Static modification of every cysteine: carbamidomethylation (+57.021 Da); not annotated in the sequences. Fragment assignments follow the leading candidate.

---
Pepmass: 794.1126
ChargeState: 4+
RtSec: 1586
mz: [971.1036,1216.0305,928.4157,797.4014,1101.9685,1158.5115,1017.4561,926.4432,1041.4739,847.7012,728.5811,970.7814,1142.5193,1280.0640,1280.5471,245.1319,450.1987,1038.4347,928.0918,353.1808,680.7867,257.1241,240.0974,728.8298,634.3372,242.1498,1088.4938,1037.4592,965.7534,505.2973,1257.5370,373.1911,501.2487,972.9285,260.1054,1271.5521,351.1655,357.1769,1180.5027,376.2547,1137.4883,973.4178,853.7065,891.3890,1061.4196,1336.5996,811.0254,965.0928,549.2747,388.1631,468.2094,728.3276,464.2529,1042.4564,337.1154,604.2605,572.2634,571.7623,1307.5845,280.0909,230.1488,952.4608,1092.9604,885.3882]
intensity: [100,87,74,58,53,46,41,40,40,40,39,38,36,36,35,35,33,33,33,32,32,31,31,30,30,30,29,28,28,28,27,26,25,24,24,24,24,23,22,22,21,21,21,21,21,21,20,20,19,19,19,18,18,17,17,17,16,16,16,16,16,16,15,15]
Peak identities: 230.1488: internal-TK | 242.1498: internal-QL | 245.1319: b2 | 257.1241: internal-QQ | 260.1054: internal-MQ | 357.1769: internal-LQD | 373.1911: b3 | 376.2547: y3 | 388.1631: internal-MQQ | 501.2487: b4 | 505.2973: y4 | 571.7623: y9++ | 572.2634: y9++ isotope | 634.3372: y5 | 797.4014: y6 | 811.0254: y19+++ | 853.7065: y20+++ | 891.3890: y21+++ | 926.4432: y7 | 972.9285: y15++ | 1037.4592: y16++ | 1041.4739: y8 | 1092.9604: y17-H2O++ | 1101.9685: y17++ | 1142.5193: y9 | 1158.5115: y18++ | 1216.0305: y19++ | 1257.5370: y10 | 1271.5521: y20-NH3++ | 1280.0640: y20++ | 1336.5996: y21++
Top candidate: LMQQLQDLEECREELDTDEYEETKK isolated at M+1 - 90%
Mods: only the fixed ones
Elemental formula: C131H210N34O53S2
Theoretical neutral mass: 3171.4224 Da
Backbone bonds with an ion: 17 of 24
Protein: Protein LZIC (LZIC, Q8WZA0)
Organism: Homo sapiens

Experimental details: Sample from Homo sapiens. Method used for fragmentation: HCD.